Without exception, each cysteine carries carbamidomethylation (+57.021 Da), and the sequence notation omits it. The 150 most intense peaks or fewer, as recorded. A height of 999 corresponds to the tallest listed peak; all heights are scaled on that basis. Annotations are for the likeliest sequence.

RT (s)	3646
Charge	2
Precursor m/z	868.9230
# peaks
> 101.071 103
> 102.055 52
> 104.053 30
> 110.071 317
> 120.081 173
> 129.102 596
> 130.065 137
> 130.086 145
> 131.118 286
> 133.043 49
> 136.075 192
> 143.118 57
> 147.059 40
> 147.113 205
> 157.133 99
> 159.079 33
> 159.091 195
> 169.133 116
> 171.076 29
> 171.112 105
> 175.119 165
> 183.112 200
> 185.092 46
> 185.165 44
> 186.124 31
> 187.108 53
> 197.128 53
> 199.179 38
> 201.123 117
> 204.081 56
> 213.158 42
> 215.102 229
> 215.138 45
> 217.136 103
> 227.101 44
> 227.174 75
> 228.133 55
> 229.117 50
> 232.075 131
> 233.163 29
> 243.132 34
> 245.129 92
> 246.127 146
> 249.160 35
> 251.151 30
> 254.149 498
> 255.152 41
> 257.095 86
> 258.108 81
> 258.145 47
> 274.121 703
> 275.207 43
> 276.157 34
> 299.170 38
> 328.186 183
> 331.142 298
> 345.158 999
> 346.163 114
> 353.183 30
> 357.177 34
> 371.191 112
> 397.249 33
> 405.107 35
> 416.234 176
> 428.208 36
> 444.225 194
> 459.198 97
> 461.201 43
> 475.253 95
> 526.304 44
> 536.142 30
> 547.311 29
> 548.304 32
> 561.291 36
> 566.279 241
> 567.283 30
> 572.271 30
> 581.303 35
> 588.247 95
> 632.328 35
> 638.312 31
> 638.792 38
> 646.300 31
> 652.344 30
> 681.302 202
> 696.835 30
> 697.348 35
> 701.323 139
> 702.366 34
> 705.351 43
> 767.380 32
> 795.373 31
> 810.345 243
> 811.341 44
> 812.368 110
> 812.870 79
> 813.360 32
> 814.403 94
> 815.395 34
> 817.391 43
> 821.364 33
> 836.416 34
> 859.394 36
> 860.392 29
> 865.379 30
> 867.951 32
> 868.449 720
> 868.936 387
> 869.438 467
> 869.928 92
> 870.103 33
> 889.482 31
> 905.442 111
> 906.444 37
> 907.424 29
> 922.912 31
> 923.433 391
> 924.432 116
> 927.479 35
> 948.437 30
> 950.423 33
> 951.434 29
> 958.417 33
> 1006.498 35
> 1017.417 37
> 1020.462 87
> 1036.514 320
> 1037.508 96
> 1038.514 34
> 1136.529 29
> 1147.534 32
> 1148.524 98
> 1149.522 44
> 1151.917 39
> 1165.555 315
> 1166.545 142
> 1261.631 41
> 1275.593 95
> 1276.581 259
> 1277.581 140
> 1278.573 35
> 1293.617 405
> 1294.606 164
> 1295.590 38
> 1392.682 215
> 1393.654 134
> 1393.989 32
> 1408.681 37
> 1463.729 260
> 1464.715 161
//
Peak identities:
y1 +K: 147.113
y2 +K: 275.207
y4 +CM: 566.279
y5 +D: 681.302
y6 +E: 810.345
y7 +I: 923.433
y8 +I: 1036.514
y9 +E: 1165.555
y10 +Q: 1293.617
y11 +V: 1392.682
y11++: 696.835
y12 +A: 1463.729
y13++ +C: 812.368
b2 +IC: 274.121
b3 +A: 345.158
b4 +V: 444.225
b6 +QE: 701.323
b7 +I: 814.403
y1-H2O: 129.102
y1-NH3: 130.086
y9-H2O: 1147.534
y9-NH3: 1148.524
y10-H2O: 1275.593
y10-NH3: 1276.581
y10-H2O++: 638.312
y10-NH3++: 638.792
a2: 246.127
a4: 416.234
internal AV-CO: 143.118
internal AV: 171.112
internal II-CO: 199.179
internal CA-CO: 204.081
internal EI-CO: 215.138
internal II: 227.174
internal VQ: 228.133
internal CA: 232.075
internal EI: 243.132
internal QE: 258.108
internal AVQ: 299.170
internal CAV: 331.142
internal QEI-H2O: 353.183
internal VQE: 357.177
internal QEI: 371.191
internal EDC: 405.107
internal CAVQ: 459.198
internal EDCM: 536.142
Q immonium: 101.071
E immonium: 102.055
M immonium: 104.053
C(cam) immonium: 133.043
b3 M+1: 346.163
y4 M+1: 567.283
y6 M+1: 811.341
y13++ M+1: 812.870
y7 M+1: 924.432
y9-NH3 M+1: 1149.522
y10-NH3 M+1: 1277.581
Call: ICAVQEIIEDCMKK (prob. 0.99)
Mods: only the fixed ones; Formula: C72H125N19O24S3; Calculated monoisotopic mass: 1735.8307 Da; Matched intensity: 52%; Source protein: BAG family molecular chaperone regulator 5 (BAG5, Q9UL15)

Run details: Taxon: Homo sapiens. Digested with trypsin. Fragment ions were generated by HCD.